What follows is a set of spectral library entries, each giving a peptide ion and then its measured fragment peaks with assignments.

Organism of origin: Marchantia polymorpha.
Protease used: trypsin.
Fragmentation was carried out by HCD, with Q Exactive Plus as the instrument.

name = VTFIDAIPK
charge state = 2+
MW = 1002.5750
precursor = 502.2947
# MZ | INTENSITY | label
101.071 | 0.04 | 
102.055 | 0.07 | 
111.092 | 0.04 | 
120.072 | 0.03 | 
120.081 | 0.58 | F immonium
128.107 | 0.33 | 
129.102 | 0.14 | y1-H2O+
130.086 | 0.07 | y1-NH3+
131.117 | 0.05 | 
133.043 | 0.03 | 
136.075 | 0.06 | 
138.091 | 0.06 | 
147.112 | 0.14 | y1+
155.117 | 0.07 | 
167.055 | 0.05 | 
171.149 | 0.03 | 
173.128 | 0.71 | a2+
175.118 | 0.11 | 
183.111 | 0.12 | b2-H2O+
197.127 | 0.03 | 
199.180 | 0.03 | 
201.123 | 0.50 | b2+
221.127 | 0.21 | int(TF-CO)
226.154 | 0.11 | y2-H2O+
227.175 | 0.03 | 
229.116 | 0.03 | int(ID)
233.164 | 0.18 | int(FI-CO)
244.165 | 1.00 | y2+
244.190 | 0.04 | 
249.124 | 0.10 | int(TF)
261.158 | 0.07 | int(FI)
276.132 | 0.02 | 
299.061 | 0.10 | 
300.154 | 0.14 | int(IDA)
330.178 | 0.10 | b3-H2O+
334.141 | 0.03 | 
346.178 | 0.02 | 
357.248 | 0.05 | y3+
376.186 | 0.14 | int(FID)
385.244 | 0.03 | 
413.237 | 0.03 | int(IDAI)
415.034 | 0.04 | 
419.228 | 0.04 | 
428.287 | 0.09 | y4+
447.222 | 0.42 | int(FIDA)
448.673 | 0.04 | 
530.258 | 0.08 | 
532.309 | 0.07 | 
538.295 | 0.05 | 
543.312 | 0.29 | y5+
548.268 | 0.11 | 
560.303 | 0.11 | 
567.720 | 0.06 | 
622.766 | 0.03 | 
623.252 | 0.06 | 
631.768 | 0.05 | 
633.354 | 0.03 | 
656.395 | 0.28 | y6+
661.351 | 0.04 | 
686.786 | 0.04 | 
687.288 | 0.07 | 
695.793 | 0.04 | 
803.462 | 0.44 | y7+
904.510 | 0.21 | y8+
Confidence: confident

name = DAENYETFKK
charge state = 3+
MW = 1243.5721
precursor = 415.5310
# MZ | INTENSITY | label
101.071 | 0.08 | 
102.055 | 0.44 | E immonium
120.081 | 0.20 | F immonium
128.107 | 0.09 | 
129.066 | 0.05 | 
129.102 | 0.83 | y1-H2O+
130.086 | 0.32 | y1-NH3+
136.076 | 0.75 | Y immonium
141.066 | 0.25 | 
143.118 | 0.08 | 
147.113 | 0.52 | y1+
155.081 | 0.15 | 
157.133 | 0.08 | 
159.076 | 1.00 | a2+
169.060 | 0.14 | b2-H2O+
171.113 | 0.06 | 
173.092 | 0.17 | int(AE-CO)
173.128 | 0.24 | 
175.118 | 0.14 | 
183.076 | 0.08 | int(AE-H2O)
183.113 | 0.06 | 
187.071 | 0.28 | b2+
199.071 | 0.06 | 
201.086 | 0.07 | int(AE)
201.123 | 0.17 | 
210.024 | 0.07 | 
213.087 | 0.07 | 
221.129 | 0.07 | 
226.082 | 0.11 | int(EN-H2O)
242.150 | 0.08 | 
244.093 | 0.08 | int(EN)
244.165 | 0.10 | 
250.118 | 0.15 | 
258.145 | 0.07 | 
260.196 | 0.09 | 
266.114 | 0.05 | 
270.107 | 0.06 | 
275.207 | 0.15 | y2+
276.170 | 0.09 | int(FK)
293.113 | 0.07 | int(YE)
318.181 | 0.05 | 
344.976 | 0.16 | 
355.685 | 0.14 | 
389.242 | 0.07 | 
398.223 | 0.08 | 
406.177 | 0.07 | 
408.220 | 0.09 | y6++
422.273 | 0.09 | y3+
430.276 | 0.07 | 
465.240 | 0.10 | y7++
502.320 | 0.10 | 
520.754 | 0.19 | y8-H2O++
523.322 | 0.27 | y4+
559.318 | 0.11 | 
589.318 | 0.08 | 
613.352 | 0.10 | 
630.382 | 0.14 | 
634.355 | 0.09 | y5-H2O+
645.335 | 0.06 | 
652.367 | 0.18 | y5+
658.391 | 0.07 | 
731.432 | 0.27 | 
732.414 | 0.07 | 
815.428 | 0.13 | y6+
Confidence: confident